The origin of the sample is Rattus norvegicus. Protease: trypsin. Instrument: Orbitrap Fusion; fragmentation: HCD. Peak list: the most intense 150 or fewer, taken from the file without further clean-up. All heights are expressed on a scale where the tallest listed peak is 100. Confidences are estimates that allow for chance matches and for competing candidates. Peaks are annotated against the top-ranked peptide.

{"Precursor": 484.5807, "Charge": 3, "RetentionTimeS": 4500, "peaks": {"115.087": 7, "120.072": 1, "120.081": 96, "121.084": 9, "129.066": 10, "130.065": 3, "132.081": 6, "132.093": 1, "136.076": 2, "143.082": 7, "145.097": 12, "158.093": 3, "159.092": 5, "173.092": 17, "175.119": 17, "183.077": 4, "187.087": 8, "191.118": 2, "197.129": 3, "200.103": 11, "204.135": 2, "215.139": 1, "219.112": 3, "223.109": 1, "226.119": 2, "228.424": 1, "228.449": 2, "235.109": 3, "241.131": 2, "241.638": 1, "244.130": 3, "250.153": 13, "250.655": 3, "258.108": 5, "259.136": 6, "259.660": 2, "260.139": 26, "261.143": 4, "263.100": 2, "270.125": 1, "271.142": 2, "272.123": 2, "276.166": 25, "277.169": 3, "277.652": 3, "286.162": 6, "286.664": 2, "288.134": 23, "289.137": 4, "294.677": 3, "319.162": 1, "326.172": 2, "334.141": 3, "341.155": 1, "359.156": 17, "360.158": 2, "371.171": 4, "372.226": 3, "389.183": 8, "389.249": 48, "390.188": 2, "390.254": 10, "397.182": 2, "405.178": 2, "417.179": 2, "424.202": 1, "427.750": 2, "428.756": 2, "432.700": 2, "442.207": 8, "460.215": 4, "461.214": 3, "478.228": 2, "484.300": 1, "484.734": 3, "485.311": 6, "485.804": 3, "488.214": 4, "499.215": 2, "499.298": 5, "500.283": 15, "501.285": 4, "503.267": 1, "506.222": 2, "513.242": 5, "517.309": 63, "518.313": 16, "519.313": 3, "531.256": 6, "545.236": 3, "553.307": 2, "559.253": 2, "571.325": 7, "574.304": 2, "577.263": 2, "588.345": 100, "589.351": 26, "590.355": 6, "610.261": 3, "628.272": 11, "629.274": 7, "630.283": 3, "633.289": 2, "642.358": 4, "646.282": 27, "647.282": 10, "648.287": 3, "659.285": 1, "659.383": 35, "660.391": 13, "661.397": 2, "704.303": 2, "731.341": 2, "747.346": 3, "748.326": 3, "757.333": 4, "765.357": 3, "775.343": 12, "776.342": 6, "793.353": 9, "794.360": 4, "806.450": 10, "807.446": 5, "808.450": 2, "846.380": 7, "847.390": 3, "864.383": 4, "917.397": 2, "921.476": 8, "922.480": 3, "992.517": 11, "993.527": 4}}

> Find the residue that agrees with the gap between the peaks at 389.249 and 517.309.
The step is 128.060; glutamine (Q) has residue mass 128.059 and matches it.

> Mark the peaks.
115.09: internal AA-CO, 120.08: imm. F, 121.08: imm. F isotope, 143.08: internal AA, 145.10: internal TA-CO, 158.09: y1-NH3, 159.09: imm. W, 173.09: internal TA, 175.12: y1, 191.12: internal FA-CO, 197.13: internal IT-H2O, 200.10: internal AQ, 215.14: internal IT, 219.11: internal FA, 226.12: internal TAA-H2O, 235.11: internal DF-CO, 244.13: internal TAA, 250.15: y4-H2O++, 250.66: y4-H2O++ isotope, 258.11: internal AAD, 259.14: y2-NH3, 260.14: a2, 261.14: a2 isotope, 263.10: internal DF, 270.13: b2-H2O, 271.14: internal AAQ, 276.17: y2, 277.17: y2 isotope, 286.16: y5-NH3++, 286.66: y5-NH3++ isotope, 288.13: b2, 289.14: b2 isotope, 294.68: y5++, 334.14: internal ADF, 359.16: internal TAAD, 360.16: internal TAAD isotope, 371.17: b3-H2O, 372.23: y3-NH3, 389.18: b3, 389.25: y3, 390.19: b3 isotope, 390.25: y3 isotope, 405.18: internal AADF, 442.21: b4-H2O, 460.22: b4, 499.30: y4-H2O, 500.28: y4-NH3, 501.29: y4-NH3 isotope, 513.24: b5-H2O, 517.31: y4, 518.31: y4 isotope, 519.31: y4 2nd isotope, 531.26: b5, 571.33: y5-NH3, 588.35: y5, 589.35: y5 isotope, 590.36: y5 2nd isotope, 628.27: b6-H2O, 629.27: b6-H2O isotope, 630.28: b6-H2O 2nd isotope, 642.36: y6-NH3, 646.28: b6, 647.28: b6 isotope, 648.29: b6 2nd isotope, 659.38: y6, 660.39: y6 isotope, 661.40: y6 2nd isotope, 765.36: a7, 775.34: b7-H2O, 776.34: b7-H2O isotope, 793.35: b7, 794.36: b7 isotope, 806.45: y7, 807.45: y7 isotope, 808.45: y7 2nd isotope, 846.38: b8-H2O, 847.39: b8-H2O isotope, 864.38: b8, 921.48: y8, 922.48: y8 isotope, 992.52: y9, 993.53: y9 isotope

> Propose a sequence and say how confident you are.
{"TWTAADFAAQITR": 0.99}

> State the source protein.
RT1 class I histocompatibility antigen, AA alpha chain (P16391), residues 156 to 168; number of other genes with the same peptide: 21.

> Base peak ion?
You are looking at y5 at m/z 588.345, which corresponds to the last 5 residues (AQITR), charge 1+.